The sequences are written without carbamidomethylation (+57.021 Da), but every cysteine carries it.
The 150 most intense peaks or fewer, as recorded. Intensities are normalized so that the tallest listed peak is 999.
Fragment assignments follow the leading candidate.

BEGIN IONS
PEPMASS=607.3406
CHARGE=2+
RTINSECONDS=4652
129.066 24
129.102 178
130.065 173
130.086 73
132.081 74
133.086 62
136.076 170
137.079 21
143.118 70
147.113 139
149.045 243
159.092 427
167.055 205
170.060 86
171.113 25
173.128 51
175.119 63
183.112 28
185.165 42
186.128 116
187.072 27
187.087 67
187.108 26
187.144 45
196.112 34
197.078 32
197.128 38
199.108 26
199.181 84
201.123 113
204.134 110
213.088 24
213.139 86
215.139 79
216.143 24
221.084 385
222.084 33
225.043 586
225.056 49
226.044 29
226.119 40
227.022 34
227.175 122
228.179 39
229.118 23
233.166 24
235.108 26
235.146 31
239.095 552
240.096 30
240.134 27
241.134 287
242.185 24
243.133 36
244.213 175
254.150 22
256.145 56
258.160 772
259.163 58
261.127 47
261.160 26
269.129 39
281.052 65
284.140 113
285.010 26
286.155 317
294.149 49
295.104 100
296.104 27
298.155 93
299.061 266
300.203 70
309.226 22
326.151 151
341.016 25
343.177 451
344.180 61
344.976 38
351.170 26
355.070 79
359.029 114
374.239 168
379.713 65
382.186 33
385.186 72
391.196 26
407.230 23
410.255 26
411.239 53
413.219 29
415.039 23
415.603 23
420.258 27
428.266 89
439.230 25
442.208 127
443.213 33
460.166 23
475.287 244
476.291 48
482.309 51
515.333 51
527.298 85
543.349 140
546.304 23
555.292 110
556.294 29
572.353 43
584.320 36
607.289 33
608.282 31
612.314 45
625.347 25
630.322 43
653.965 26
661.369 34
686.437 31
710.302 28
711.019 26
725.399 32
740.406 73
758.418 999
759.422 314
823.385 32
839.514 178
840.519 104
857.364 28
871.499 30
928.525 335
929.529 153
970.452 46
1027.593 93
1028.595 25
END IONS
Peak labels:
y1 +K 147.113
y2 +G 204.134
y4 +GI 374.239
y5 +T 475.287
y6 +W 661.369
y7 +P 758.418
y7++ 379.713
y8 +I 871.499
y9 +G 928.525
y10 +V 1027.593
b2 +WV 286.155
b3 +G 343.177
y1-H2O 129.102
y1-NH3 130.086
y2-NH3 187.108
y7-H2O 740.406
a2 258.160
int PWT 385.186
int PWTG 442.208
int PWTGI 555.292
int PWTGIG 612.314
imm(W) 159.092
a2 iso1 259.163
b3 iso1 344.180
int PWTG iso1 443.213
y5 iso1 476.291
int PWTGI iso1 556.294
y7 iso1 759.422
y9 iso1 929.529
y10 iso1 1028.595
Ranked matches: {"WVGIPWTGIGK": "high"}
Mods: none; Elemental formula: C60H88N14O13; Precursor mass error: +0.9 ppm; Explained intensity: 42%; Taxon: Entamoeba histolytica; Observed mass: 1212.667 Da

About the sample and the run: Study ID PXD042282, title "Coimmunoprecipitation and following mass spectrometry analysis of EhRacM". Sample: Entamoeba histolytica HM-1:IMSS. Sample conditions: strain: HM-1:IMSS; material: trophozoites; genotype: HA-EhRacM overexpression; treatment: DSP crosslinking; medium: BIS medium; extract: anti-HA co-immunoprecipitation eluate. Proteins were subjected to digestion with trypsin. The data come from Orbitrap Fusion Lumos.